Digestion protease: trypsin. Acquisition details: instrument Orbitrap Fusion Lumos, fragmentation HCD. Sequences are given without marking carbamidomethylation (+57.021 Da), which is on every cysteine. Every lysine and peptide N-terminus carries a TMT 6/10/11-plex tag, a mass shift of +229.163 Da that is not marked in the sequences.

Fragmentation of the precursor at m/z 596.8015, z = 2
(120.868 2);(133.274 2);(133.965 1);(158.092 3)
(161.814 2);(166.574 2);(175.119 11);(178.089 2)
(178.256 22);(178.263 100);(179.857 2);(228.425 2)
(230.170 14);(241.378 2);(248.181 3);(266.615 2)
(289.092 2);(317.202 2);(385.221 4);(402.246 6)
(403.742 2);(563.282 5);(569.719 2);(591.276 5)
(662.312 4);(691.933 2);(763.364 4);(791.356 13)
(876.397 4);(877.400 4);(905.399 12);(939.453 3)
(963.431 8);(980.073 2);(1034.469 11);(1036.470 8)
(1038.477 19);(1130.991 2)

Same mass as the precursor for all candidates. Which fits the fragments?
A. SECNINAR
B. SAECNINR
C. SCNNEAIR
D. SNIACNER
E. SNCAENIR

(E)

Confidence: 99%
Annotation: 158.092 y1-NH3; 175.119 y1; 230.170 cleaved tag; 317.202 b1; 385.221 y3-NH3; 402.246 y3; 563.282 a3; 591.276 b3; 662.312 b4; 763.364 a5; 791.356 b5; 876.397 y7; 877.400 a6; 905.399 b6